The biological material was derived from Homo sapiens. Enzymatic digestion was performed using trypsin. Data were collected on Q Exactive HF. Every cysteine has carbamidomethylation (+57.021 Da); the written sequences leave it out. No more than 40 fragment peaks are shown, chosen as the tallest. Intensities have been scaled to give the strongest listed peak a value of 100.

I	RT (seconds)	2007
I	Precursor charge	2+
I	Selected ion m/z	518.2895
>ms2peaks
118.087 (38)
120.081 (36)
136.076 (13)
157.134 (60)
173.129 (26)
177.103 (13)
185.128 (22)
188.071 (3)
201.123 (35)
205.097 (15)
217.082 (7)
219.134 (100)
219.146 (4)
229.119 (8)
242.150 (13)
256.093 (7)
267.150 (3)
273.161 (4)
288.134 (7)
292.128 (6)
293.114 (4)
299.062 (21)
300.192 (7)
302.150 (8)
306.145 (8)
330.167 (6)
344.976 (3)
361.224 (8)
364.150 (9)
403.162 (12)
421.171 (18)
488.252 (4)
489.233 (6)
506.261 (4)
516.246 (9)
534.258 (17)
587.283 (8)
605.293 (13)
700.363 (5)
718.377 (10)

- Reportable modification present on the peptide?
  No, none to report.

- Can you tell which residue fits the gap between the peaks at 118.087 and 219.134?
  The difference is 101.047, which corresponds to threonine (T), residue mass 101.048.

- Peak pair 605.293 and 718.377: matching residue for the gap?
  The residue matching the gap of 113.084 is leucine or isoleucine (L/I), residue mass 113.084.

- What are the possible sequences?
  1) ALGFTDIVTV (confidence 99%)

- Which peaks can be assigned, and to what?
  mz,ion
118.087,y1
219.134,y2
185.128,b2
242.150,b3
605.293,b6
718.377,b7
201.123,y2-H2O
300.192,y3-H2O
587.283,b6-H2O
700.363,b7-H2O
157.134,a2
177.103,int GF-CO
205.097,int GF
217.082,int TD
229.119,int DI
288.134,int GFT-H2O
306.145,int GFT
330.167,int TDI
364.150,int FTD
421.171,int GFTD
120.081,imm F